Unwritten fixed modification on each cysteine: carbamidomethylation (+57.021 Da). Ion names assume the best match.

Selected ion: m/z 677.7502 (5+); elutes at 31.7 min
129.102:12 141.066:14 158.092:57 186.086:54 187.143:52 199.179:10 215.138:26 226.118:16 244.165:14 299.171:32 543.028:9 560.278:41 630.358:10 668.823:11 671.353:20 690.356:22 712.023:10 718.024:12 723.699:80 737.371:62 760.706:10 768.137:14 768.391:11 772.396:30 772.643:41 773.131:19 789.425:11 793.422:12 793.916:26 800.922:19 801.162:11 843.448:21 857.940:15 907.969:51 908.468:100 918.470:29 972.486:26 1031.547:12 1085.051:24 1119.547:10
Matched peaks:
1119.547: y9
560.278: y9 2+
737.371: y12 2+
793.916: y13 2+
843.448: y14 2+
907.969: y15 2+
972.486: y16 2+
1085.051: y18 2+
723.699: y18 3+
186.086: b2
299.171: b3
129.102: y1-H2O
158.092: a2
226.118: internal PQ
690.356: internal PDHVQI
908.468: y15 2+ isotope
Shortlist:
1. NALPDHVQIVEPQEEVLPKEPHSQHKEEK, strong
Mods: none
Chemical formula: C148H234N42O49
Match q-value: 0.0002
Organism: Caenorhabditis elegans
Precursor neutral mass: 3383.715 Da

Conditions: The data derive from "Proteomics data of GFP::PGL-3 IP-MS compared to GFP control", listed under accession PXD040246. This one is from Caenorhabditis elegans. The sample was digested using trypsin. Mass spectrometer Orbitrap Exploris 480, fragmentation HCD.